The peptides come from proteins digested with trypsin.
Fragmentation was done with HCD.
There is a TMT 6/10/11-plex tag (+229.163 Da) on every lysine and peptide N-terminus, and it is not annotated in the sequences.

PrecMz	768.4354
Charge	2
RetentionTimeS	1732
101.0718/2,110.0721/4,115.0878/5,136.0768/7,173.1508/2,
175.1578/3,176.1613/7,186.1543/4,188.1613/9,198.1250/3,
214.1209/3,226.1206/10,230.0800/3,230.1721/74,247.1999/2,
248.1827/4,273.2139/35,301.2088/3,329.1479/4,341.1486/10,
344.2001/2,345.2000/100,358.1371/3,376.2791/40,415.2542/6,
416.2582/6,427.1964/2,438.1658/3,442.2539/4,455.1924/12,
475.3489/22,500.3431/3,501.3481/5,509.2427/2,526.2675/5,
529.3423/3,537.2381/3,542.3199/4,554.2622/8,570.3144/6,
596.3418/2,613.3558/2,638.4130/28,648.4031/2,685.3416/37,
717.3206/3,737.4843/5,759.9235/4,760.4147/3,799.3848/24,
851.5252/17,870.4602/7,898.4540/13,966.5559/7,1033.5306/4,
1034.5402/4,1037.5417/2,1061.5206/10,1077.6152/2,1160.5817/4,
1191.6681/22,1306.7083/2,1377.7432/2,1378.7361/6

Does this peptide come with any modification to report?
The answer is no.

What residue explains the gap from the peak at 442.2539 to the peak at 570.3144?
Here the gap is 128.0605, a match for glutamine (Q) with its residue mass of 128.0586.

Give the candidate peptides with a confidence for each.
DPQDNVYVK
Confidence in the match: 99%
Could also be: n/a

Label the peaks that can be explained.
101.0718 = Q immonium; 136.0768 = Y immonium; 198.1250 = internal PQ-CO; 214.1209 = internal NV; 226.1206 = internal PQ; 230.0800 = internal DN; 230.1721 = whole tag; 329.1479 = internal DNV; 341.1486 = internal PQD; 345.2000 = b1; 358.1371 = internal QDN; 376.2791 = y1; 442.2539 = b2; 455.1924 = internal PQDN; 475.3489 = y2; 542.3199 = a3; 554.2622 = internal PQDNV; 570.3144 = b3; 596.3418 = y8²⁺; 638.4130 = y3; 685.3416 = b4; 737.4843 = y4; 759.9235 = p-NH3²⁺; 799.3848 = b5; 851.5252 = y5; 870.4602 = a6; 898.4540 = b6; 966.5559 = y6; 1033.5306 = a7; 1034.5402 = a7+i; 1061.5206 = b7; 1160.5817 = b8; 1191.6681 = y8

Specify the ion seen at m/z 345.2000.
It is b1 at m/z 345.2000: the first residue (D), charge 1+.